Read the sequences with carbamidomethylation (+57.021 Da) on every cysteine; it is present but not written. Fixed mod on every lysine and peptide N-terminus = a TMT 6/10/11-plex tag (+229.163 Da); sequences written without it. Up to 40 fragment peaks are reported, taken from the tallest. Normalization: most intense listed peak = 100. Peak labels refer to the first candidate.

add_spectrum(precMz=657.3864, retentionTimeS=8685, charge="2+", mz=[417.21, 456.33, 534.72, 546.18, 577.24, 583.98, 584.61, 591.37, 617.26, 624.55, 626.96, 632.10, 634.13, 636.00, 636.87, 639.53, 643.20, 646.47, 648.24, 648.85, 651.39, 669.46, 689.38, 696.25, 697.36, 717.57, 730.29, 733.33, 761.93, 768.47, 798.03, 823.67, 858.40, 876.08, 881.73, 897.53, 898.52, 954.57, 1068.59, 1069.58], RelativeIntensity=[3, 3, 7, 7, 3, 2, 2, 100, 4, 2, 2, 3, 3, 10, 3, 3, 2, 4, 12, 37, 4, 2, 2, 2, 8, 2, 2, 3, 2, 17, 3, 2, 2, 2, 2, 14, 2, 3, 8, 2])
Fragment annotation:
- y4, 417.21
- y5, 546.18
- y6, 617.26
- y7, 730.29
- y8, 858.40
- b2, 456.33
- b4, 697.36
- b5, 768.47
- b6, 897.53
- b7, 954.57
- b8, 1068.59
- a4, 669.46
- parent-H2O++, 648.85
- b6 isotope, 898.52
- b8 isotope, 1069.58
Interpretation: LIQLAEGNLN
Conf.: 99%
Runners-up: none close
Modifications: only the fixed ones; Chemical formula: C55[13C]4H101N14[15N]O18; Theoretical neutral mass: 1312.7554 Da; Share of listed intensity explained: 39%; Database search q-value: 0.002; Source protein: Laminin subunit alpha-2 (LAMA2, P24043); Location: 1632-1641; Neutral mass: 1312.758 Da; Cleavage: one end was not made by the enzyme

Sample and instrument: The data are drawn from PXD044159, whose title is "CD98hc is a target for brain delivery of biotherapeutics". Organism: Homo sapiens. Proteins were cut into peptides with trypsin. These are CID spectra acquired on Orbitrap Fusion. MS2 resolution: low (0.5 m/z tolerance).